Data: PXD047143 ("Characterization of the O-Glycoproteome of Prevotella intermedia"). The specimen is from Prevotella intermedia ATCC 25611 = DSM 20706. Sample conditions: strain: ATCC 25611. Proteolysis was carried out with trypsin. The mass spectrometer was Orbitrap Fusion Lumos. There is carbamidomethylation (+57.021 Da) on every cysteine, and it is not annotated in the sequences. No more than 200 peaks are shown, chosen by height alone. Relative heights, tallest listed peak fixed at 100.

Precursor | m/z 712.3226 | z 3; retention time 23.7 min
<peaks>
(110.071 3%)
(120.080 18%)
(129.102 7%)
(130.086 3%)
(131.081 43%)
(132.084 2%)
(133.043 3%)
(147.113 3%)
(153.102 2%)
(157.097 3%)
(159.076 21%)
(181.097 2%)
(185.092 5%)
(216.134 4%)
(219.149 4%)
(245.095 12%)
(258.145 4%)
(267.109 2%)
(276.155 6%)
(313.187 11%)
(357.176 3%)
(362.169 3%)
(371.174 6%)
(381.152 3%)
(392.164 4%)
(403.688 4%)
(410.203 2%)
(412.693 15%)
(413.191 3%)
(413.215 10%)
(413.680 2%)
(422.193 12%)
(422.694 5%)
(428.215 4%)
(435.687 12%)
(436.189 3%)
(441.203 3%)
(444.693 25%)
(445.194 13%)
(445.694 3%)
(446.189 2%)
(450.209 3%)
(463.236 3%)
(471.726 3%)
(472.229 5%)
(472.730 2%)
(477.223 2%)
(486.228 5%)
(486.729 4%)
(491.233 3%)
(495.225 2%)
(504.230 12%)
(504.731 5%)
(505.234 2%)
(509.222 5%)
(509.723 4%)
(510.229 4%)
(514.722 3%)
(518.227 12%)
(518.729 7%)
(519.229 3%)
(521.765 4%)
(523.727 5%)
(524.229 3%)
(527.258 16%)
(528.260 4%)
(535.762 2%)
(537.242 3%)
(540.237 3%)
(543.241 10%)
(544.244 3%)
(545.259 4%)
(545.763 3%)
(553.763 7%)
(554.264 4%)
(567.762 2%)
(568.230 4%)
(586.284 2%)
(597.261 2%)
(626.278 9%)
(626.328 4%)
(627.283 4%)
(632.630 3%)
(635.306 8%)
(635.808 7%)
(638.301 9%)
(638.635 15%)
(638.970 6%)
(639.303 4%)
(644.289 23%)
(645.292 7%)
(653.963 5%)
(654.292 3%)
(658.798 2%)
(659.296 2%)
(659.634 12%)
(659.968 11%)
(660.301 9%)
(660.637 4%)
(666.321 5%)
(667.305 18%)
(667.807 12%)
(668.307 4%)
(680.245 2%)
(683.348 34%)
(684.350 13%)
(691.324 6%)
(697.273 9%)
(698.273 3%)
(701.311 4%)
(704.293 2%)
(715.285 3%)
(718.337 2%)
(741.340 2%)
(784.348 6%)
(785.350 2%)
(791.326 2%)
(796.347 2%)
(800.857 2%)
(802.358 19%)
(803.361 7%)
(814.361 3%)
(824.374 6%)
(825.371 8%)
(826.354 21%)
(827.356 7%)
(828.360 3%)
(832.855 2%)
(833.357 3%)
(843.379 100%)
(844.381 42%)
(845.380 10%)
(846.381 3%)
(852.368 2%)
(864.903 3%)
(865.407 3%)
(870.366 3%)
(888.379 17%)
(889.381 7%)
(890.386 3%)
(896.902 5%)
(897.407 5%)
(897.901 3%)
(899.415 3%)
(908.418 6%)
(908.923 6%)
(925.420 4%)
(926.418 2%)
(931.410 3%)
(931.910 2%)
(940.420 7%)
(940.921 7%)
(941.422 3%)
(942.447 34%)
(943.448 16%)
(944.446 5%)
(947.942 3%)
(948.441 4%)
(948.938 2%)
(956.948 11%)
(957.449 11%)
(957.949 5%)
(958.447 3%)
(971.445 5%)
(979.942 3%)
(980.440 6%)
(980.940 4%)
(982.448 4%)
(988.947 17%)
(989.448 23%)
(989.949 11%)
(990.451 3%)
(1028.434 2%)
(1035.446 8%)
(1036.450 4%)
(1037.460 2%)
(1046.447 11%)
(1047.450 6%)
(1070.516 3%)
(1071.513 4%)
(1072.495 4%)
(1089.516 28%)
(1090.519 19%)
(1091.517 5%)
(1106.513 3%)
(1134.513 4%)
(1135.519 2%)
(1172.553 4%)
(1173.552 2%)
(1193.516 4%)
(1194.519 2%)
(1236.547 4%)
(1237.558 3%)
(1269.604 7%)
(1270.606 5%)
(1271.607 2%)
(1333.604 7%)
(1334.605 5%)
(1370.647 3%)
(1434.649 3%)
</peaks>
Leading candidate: SAPSKDDTPM(ox)FVCGVNHEK (confident)
Share of listed intensity explained: 73%
Bonds covered: 17 of 18
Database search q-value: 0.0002
Peptide ends: one end was not made by the enzyme
Residues the ladder does not order: S1-A2
Annotated peaks: y1 = 147.113, y2 = 276.155, y3 = 413.215, y4 = 527.258, y5 = 626.328, y6 = 683.348, y7 = 843.379, y7^2 = 422.193, y8 = 942.447, y8^2 = 471.726, y9 = 1089.516, y9^2 = 545.259, y10 = 1236.547, y11 = 1333.604, y11^2 = 667.305, y12 = 1434.649, y14^2 = 832.855, y15^2 = 896.902, y16^2 = 940.420, y16^3 = 627.283, y17^2 = 988.947, y17^3 = 659.634, b2 = 159.076, b6 = 586.284, b7 = 701.311, b8 = 802.358, b9 = 899.415, b9^2 = 450.209, b10 = 1046.447, b10^2 = 523.727, b11 = 1193.516, b11^2 = 597.261, y1-H2O = 129.102, y1-NH3 = 130.086, y2-H2O = 258.145, y6-NH3 = 666.321, y7-H2O = 825.371, y7-NH3 = 826.354, y7-NH3^2 = 413.680, y8-NH3 = 925.420, y9-H2O = 1071.513, y9-NH3 = 1072.495, y10-CH4SO = 1172.553, y11-CH4SO = 1269.604, y11-CH4SO^2 = 635.306, y11-NH3^2 = 658.798, y12-CH4SO = 1370.647, y14-CH4SO^2 = 800.857, y15-CH4SO^2 = 864.903, y16-CH4SO^2 = 908.418, y16-H2O^2 = 931.410, y17-CH4SO^2 = 956.948, y17-H2O^2 = 979.942, y17-NH3^2 = 980.440, b8-H2O = 784.348, b9-H2O^2 = 441.203, b10-CH4SO = 982.448, b10-H2O = 1028.434, b10-H2O^2 = 514.722, b15-NH3^2 = 796.347, a2 = 131.081, internal GV = 157.097, internal PS = 185.092, internal SK = 216.134, internal PM(ox) = 245.095, internal HE = 267.109, internal PSK = 313.187, internal NHE = 381.152, internal PM(ox)F = 392.164, internal PSKD = 428.215, internal SKDD = 446.189, internal PM(ox)FV = 491.233, internal PSKDD = 543.241, internal PSKDDT = 644.289, immonium H = 110.071, immonium F = 120.080, immonium C(cam) = 133.043, a2 13C = 132.084, y7^2 13C = 422.694, b10^2 13C = 524.229, y4 13C = 528.260, internal PSKDD 13C = 544.244, y9^2 13C = 545.763, y11-CH4SO^2 13C = 635.808, internal PSKDDT 13C = 645.292, y11-NH3^2 13C = 659.296, y17^3 13C = 659.968, y17^3 13C2 = 660.301, y17^3 13C3 = 660.637, y11^2 13C = 667.807, y11^2 13C2 = 668.307, y6 13C = 684.350, b8-H2O 13C = 785.350, b8 13C = 803.361, y7-NH3 13C = 827.356, y7-NH3 13C2 = 828.360, y14^2 13C = 833.357, y7 13C = 844.381, y7 13C2 = 845.380, y7 13C3 = 846.381, y15-CH4SO^2 13C = 865.407, y15^2 13C = 897.407, y15^2 13C2 = 897.901, y16-CH4SO^2 13C = 908.923, y8-NH3 13C = 926.418, y16-H2O^2 13C = 931.910, y16^2 13C = 940.921, y16^2 13C2 = 941.422, y8 13C = 943.448, y8 13C2 = 944.446, y17-CH4SO^2 13C = 957.449, y17-CH4SO^2 13C2 = 957.949, y17-CH4SO^2 13C3 = 958.447, y17-NH3^2 13C = 980.940, y17^2 13C = 989.448, y17^2 13C2 = 989.949, y17^2 13C3 = 990.451, b10 13C = 1047.450, y9 13C = 1090.519, y9 13C2 = 1091.517, y10-CH4SO 13C = 1173.552, b11 13C = 1194.519, y10 13C = 1237.558, y11-CH4SO 13C = 1270.606, y11-CH4SO 13C2 = 1271.607, y11 13C = 1334.605